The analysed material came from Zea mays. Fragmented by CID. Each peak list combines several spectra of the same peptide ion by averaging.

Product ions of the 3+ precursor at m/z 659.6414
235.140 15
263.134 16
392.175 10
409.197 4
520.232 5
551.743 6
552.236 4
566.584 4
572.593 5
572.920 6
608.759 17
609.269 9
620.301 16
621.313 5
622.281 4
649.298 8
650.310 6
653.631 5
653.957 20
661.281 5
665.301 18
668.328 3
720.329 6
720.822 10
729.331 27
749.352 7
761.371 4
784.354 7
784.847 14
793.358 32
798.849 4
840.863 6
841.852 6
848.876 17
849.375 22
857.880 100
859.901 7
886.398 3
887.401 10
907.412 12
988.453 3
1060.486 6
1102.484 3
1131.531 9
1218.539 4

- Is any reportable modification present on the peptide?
  No modification to report.

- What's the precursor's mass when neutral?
  1975.902 Da = 3 × (m/z − 1.00728).

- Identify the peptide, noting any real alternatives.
  YVEQQLNTDHEGPFGSR 99%

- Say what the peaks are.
  y6 620.301, y7 +E 749.352, y8 +H 886.398, y10 +TD 1102.484, y10(2+) 551.743, y11(2+) +N 608.759, y12(2+) +L 665.301, y13(2+) +Q 729.331, y14(2+) +Q 793.358, y15(2+) +E 857.880, y16(2+) +V 907.412, b2 +YV 263.134, b3 +E 392.175, b4 +Q 520.232, b6 +QL 761.371, y13-H2O(2+) 720.329, y13-NH3(2+) 720.822, y14-H2O(2+) 784.354, y14-NH3(2+) 784.847, y15-H2O(2+) 848.876, b15-H2O(2+) 849.375, a2 235.140, precursor-H2O(3+) 653.631, precursor-NH3(3+) 653.957, y10(2+) 13C 552.236, y11(2+) 13C 609.269, y6 13C 621.313

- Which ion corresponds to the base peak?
  m/z 857.880, ion y15(2+), the last 15 residues (EQQLNTDHEGPFGSR), charge 2+.

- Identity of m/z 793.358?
  At m/z 793.358: y14(2+), corresponding to the last 14 residues (QQLNTDHEGPFGSR), charge 2+.

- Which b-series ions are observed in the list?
  b2, b3, b4 and b6.